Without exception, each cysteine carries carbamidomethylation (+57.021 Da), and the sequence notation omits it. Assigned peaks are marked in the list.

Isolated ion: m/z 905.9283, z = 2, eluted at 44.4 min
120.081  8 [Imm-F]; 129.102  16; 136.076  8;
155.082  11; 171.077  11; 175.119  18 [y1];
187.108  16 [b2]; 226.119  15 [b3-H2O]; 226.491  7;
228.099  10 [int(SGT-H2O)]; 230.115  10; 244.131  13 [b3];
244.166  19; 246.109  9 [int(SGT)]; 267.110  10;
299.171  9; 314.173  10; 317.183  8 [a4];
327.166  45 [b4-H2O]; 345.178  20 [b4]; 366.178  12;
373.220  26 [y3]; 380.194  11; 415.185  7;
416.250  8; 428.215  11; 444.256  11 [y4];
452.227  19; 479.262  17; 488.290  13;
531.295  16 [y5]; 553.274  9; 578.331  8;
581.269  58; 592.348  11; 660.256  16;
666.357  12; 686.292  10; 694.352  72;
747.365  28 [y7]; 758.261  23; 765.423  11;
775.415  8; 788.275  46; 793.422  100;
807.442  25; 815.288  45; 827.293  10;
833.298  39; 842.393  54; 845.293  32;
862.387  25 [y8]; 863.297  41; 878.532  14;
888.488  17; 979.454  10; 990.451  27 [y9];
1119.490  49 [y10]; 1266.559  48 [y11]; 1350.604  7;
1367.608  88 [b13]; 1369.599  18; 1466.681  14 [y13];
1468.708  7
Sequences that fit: {"VSGTVTFEQDSESAPTR": "99%"}
Chemical formula: C75H119N21O31
Precursor mass error: +2.2 ppm
Backbone bonds with an ion: 12 of 16
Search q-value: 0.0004
Neutral mass: 1809.842 Da
Stretches of unproven order: V1-S2, V5-T6, S11-E12, P15-T16

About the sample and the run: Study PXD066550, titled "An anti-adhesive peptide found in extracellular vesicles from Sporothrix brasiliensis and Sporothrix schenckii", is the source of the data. Taxonomy: Sporothrix sp. Proteins were proteolysed with trypsin. Fragment spectra were generated by HCD and measured on Orbitrap Exploris 480.